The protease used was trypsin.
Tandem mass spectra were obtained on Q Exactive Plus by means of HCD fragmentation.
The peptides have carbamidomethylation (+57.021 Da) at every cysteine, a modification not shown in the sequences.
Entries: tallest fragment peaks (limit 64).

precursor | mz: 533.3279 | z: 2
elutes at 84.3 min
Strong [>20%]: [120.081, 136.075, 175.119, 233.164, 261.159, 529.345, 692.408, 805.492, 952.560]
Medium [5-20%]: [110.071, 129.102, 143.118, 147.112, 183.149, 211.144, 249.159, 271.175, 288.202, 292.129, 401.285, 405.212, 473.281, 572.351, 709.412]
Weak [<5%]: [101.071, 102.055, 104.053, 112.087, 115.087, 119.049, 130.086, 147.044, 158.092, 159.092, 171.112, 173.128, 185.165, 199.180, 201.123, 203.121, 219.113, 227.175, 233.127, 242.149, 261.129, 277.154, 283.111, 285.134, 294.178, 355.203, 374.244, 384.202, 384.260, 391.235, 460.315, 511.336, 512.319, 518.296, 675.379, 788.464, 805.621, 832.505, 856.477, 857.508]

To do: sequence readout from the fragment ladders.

Precursor record: m/z 533.3279 | charge 2+ | neutral mass 1064.641 Da.

y series read C-terminus first; origin at water plus a proton (19.018):
y1 175.119: +156.101 = R
y2 288.202: +113.083 = L/I
y3 401.285: +113.083 = L/I
y4 529.345: +128.060 = Q
y5 692.408: +163.063 = Y
y6 805.492: +113.084 = L/I
y7 952.560: +147.068 = F
From the end of the y ladder to the whole peptide (MH+): 113.09 = L/I

b series, read from the N-terminus, beginning at a proton (1.007):
b2 261.159: +260.152 = possibly F + L/I
b3 374.244: +113.085 = L/I

Match = LFLYQILR, mass (calc.) = 1064.638 Da. Caveat: nothing in these steps tells L from I.

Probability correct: 99%
Explained peaks: {"175.119": "y1", "288.202": "y2", "401.285": "y3", "529.345": "y4", "692.408": "y5", "805.492": "y6", "952.560": "y7", "261.159": "b2", "374.244": "b3", "158.092": "y1-NH3", "271.175": "y2-NH3", "384.260": "y3-NH3", "511.336": "y4-H2O", "512.319": "y4-NH3", "675.379": "y5-NH3", "788.464": "y6-NH3", "233.164": "a2", "199.180": "int. IL-CO", "227.175": "int. IL", "242.149": "int. QI", "249.159": "int. LY-CO", "277.154": "int. LY", "292.129": "int. YQ", "405.212": "int. LYQ", "518.296": "int. LYQI", "101.071": "imm. Q", "112.087": "imm. R-NH3", "120.081": "imm. F", "136.075": "imm. Y"}